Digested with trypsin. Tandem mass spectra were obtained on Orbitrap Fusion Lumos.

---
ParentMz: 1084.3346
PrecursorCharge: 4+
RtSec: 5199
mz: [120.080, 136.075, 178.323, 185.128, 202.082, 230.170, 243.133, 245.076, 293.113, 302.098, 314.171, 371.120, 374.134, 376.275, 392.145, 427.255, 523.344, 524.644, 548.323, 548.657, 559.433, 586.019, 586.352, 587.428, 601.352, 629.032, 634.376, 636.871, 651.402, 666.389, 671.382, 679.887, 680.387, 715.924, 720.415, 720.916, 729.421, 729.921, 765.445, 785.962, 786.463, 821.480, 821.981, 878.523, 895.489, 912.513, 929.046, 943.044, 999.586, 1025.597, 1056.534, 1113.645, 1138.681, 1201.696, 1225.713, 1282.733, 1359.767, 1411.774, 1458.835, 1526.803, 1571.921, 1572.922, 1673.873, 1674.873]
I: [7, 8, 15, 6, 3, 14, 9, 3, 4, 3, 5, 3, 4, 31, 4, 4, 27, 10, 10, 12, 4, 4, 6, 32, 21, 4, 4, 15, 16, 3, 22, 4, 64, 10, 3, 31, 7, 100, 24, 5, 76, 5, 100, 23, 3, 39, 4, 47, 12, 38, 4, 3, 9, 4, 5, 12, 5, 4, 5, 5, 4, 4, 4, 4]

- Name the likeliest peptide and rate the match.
  [TMT6plex]-K[TMT6plex]PPTFGDASVIALELLNSGYEFDEGSIIFNQFK[TMT6plex], probability 99%

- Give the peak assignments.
  120.080 -> imm(F), 136.075 -> imm(Y), 185.128 -> int(IA), 202.082 -> int(NS), 230.170 -> tag ion, 243.133 -> int(LE), 245.076 -> int(DE), 293.113 -> int(YE), 302.098 -> int(DEG), 314.171 -> int(ALE), 374.134 -> int(EFD-H2O), 376.275 -> y1, 392.145 -> int(EFD), 427.255 -> int(IALE), 523.344 -> y2, 559.433 -> a1, 587.428 -> b1, 601.352 -> b7++, 634.376 -> y3-NH3, 636.871 -> b8++, 651.402 -> y3, 671.382 -> b9-H2O++, 680.387 -> b9++, 720.916 -> b10-H2O++, 729.921 -> b10++, 765.445 -> y4, 786.463 -> b11++, 821.981 -> b12++, 878.523 -> b13++, 895.489 -> y5-NH3, 912.513 -> y5, 943.044 -> b14++, 999.586 -> b15++, 1025.597 -> y6, 1138.681 -> y7, 1201.696 -> b7, 1225.713 -> y8, 1282.733 -> y9, 1359.767 -> b9, 1411.774 -> y10, 1458.835 -> b10, 1526.803 -> y11, 1571.921 -> b11, 1572.922 -> b11 iso1, 1673.873 -> y12, 1674.873 -> y12 iso1

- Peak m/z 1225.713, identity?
  The ion y8 gives the peak at m/z 1225.713; it corresponds to the last 8 residues (SIIFNQFK), charge 1+.

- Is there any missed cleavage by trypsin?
  Missed cleavages: none.

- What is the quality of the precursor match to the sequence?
  That is an error of -0.9 ppm, since the calculated m/z is 1084.3355.

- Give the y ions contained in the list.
  y1, y2, y3, y4, y5, y6, y7, y8, y9, y10, y11 and y12.